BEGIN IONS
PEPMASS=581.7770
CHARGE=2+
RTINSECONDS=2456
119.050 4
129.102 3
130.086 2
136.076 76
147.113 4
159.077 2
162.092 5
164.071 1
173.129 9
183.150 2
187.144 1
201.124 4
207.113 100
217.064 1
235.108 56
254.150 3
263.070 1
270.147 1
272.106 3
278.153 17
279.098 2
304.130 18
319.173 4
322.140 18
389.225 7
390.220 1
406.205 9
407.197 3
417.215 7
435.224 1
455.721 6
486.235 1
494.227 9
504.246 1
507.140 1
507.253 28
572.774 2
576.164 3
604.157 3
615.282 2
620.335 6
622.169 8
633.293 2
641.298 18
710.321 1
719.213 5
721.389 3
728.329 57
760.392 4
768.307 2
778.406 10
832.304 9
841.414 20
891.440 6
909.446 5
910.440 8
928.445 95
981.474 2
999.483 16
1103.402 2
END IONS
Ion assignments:
147.113	y1
278.153	y2
407.197	y3
494.227	y4
641.298	y5
728.329	y6
841.414	y7
928.445	y8
999.483	y9
235.108	b2
322.140	b3
435.224	b4
129.102	y1-H2O
130.086	y1-NH3
710.321	y6-H2O
910.440	y8-H2O
455.721	y8-H2O++
981.474	y9-H2O
304.130	b3-H2O
417.215	b4-H2O
504.246	b5-H2O
207.113	a2
572.774	prec-H2O++
159.077	int(AS)
173.129	int(SL-CO)
201.124	int(SL)
136.076	imm(Y)
Peptide call: YASLSFSEMK (99%)
Modifications: none
Theoretical neutral mass: 1161.5376 Da
Precursor error: +1.6 ppm
Source protein: Sialic acid-binding Ig-like lectin 5 (SIGLEC5, O15389)
Likely co-fragmented peptide: M(+15.99)DDEDPIMGTITSGSR [z=3] - b2 263.070, y3 319.173, y4 406.205, b4 507.140, y5 507.253, y6 620.335, b5 622.169, y7 721.389, y8 778.406, b7 832.304, y9 909.446

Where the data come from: Sample source (organism): Homo sapiens. Fragmentation = HCD.